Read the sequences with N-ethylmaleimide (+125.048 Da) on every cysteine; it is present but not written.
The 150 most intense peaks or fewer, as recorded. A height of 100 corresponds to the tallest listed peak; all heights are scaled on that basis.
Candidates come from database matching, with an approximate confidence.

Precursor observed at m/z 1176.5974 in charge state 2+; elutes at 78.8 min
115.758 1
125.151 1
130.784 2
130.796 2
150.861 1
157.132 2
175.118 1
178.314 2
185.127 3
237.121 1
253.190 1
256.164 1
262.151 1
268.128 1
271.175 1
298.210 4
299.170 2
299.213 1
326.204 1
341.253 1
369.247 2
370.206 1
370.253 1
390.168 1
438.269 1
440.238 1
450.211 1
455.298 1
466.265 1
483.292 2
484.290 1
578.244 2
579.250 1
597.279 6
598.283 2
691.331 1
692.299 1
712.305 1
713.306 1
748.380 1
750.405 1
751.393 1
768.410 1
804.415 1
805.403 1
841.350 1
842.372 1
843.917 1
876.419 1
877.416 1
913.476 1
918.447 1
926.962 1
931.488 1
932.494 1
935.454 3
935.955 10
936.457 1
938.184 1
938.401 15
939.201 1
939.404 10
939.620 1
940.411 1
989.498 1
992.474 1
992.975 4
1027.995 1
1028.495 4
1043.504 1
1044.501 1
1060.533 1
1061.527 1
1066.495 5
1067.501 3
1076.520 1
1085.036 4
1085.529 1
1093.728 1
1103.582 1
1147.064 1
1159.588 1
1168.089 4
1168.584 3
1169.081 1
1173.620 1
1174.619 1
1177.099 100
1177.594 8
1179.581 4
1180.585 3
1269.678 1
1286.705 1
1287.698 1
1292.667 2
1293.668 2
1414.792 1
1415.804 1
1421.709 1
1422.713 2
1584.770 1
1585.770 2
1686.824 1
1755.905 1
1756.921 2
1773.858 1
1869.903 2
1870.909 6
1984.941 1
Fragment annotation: 175.118 [y1+ +R], 262.151 [y2+ +S], 450.211 [y4+ +GM], 597.279 [y5+ +F], 712.305 [y6+ +D], 841.350 [y7+ +E], 938.401 [y8+ +P], 1066.495 [y9+ +K], 1179.581 [y10+ +L], 1292.667 [y11+ +I], 1421.709 [y12+ +E], 1584.770 [y13+ +Y], 1869.903 [y16+ +PST], 935.454 [y16++], 992.474 [y17++ +N], 1027.995 [y18++ +A], 185.127 [b2+ +AI], 298.210 [b3+ +L], 369.247 [b4+ +A], 483.292 [b5+ +N], 931.488 [b9+], 1060.533 [b10+ +E], 1173.620 [b11+ +I], 1286.705 [b12+ +L], 1414.792 [b13+ +K], 1755.905 [b16+ +PED], 466.265 [b5-NH3+], 750.405 [b8-H2O+], 751.393 [b8-NH3+], 913.476 [b9-H2O+], 1043.504 [b10-NH3+], 1269.678 [b12-NH3+], 157.132 [a2+], 341.253 [a4+], 455.298 [a5+], 1168.089 [p-NH3++], 299.170 [internal-LAN], 578.244 [internal-PSTYE], 691.331 [internal-PSTYEI], 299.213 [b3+ iso1], 370.253 [b4+ iso1], 579.250 [internal-PSTYE iso1], 598.283 [y5+ iso1], 713.306 [y6+ iso1], 932.494 [b9+ iso1], 939.404 [y8+ iso1], 940.411 [y8+ iso2], 1044.501 [b10-NH3+ iso1], 1061.527 [b10+ iso1], 1067.501 [y9+ iso1], 1168.584 [p-NH3++ iso1], 1169.081 [p-NH3++ iso2], 1174.619 [b11+ iso1], 1180.585 [y10+ iso1], 1293.668 [y11+ iso1], 1415.804 [b13+ iso1], 1422.713 [y12+ iso1]
Proposed peptides:
  AILANPSTYEILKPEDFGMSR (99%)
Monoisotopic mass: 2351.1831 Da | Explained intensity: 39% | Bonds covered: 16 of 20 | Order taken from the database: A1-I2, P6-T8, G18-M19

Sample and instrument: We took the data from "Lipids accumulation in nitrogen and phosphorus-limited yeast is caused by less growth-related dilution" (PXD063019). The study's record names Yarrowia lipolytica and Rhodotorula toruloides. Experimental condition: strain: IFO0880; material: cells; method: label-free data-dependent acquisition, Orbitrap Fusion Lumos. Proteolysis: trypsin. Which fragmentation method? HCD.